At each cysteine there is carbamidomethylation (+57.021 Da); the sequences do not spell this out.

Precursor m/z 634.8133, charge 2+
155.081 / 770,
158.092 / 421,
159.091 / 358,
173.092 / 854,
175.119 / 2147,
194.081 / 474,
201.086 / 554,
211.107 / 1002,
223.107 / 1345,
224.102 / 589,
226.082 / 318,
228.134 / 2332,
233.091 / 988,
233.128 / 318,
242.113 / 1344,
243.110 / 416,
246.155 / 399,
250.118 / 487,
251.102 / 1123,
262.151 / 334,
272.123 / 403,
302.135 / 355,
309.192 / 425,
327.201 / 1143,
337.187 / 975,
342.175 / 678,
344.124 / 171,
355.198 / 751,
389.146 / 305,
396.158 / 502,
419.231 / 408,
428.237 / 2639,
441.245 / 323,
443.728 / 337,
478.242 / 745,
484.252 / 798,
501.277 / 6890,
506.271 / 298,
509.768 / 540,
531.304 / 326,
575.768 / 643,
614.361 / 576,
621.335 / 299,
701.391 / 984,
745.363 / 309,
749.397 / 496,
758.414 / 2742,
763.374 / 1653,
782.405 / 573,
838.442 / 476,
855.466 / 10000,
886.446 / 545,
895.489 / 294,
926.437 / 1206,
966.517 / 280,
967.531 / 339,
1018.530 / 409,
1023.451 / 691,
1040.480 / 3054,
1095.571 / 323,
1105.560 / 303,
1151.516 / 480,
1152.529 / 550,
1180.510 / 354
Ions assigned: 155.081 (int(PG)) | 158.092 (y1-NH3) | 175.119 (y1) | 223.107 (a2) | 224.102 (int(PGS-H2O)) | 233.091 (b2-H2O) | 242.113 (int(PGS)) | 246.155 (y2) | 251.102 (b2) | 355.198 (int(PGSI)) | 396.158 (b3-H2O) | 419.231 (y9-H2O^2) | 428.237 (y9^2) | 484.252 (y5-NH3) | 501.277 (y5) | 509.768 (y10^2) | 614.361 (y6) | 701.391 (y7) | 758.414 (y8) | 838.442 (y9-NH3) | 855.466 (y9) | 1018.530 (y10) | 1105.560 (y11)
Peptide candidates:
  YSYPGSIPASAR [90%]
Modified residues: none; Monoisotopic mass: 1267.6197 Da; Error: -6.0 ppm; Intensity explained: 59%; Cleavages seen: 9 of 11; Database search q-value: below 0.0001; Protein: Transcriptional regulator, GntR family (SPO0762, Q5LVE0); Position in protein: 165-176; Protein's organism: Ruegeria pomeroyi; Order taken from the database: P8-S10

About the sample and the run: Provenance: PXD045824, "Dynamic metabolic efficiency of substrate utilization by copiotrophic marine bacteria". The study's record names Alteromonas macleodii and Ruegeria pomeroyi DSS-3. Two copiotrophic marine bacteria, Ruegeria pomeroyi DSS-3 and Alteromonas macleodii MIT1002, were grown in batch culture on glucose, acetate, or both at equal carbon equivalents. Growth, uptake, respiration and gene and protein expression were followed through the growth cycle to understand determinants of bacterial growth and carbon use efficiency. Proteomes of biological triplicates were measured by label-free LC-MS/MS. Conditions of this sample: strain: DSS-3; material: cells; medium: acetate. Protease for the digest: trypsin. Mass spectrometer used: Orbitrap Fusion.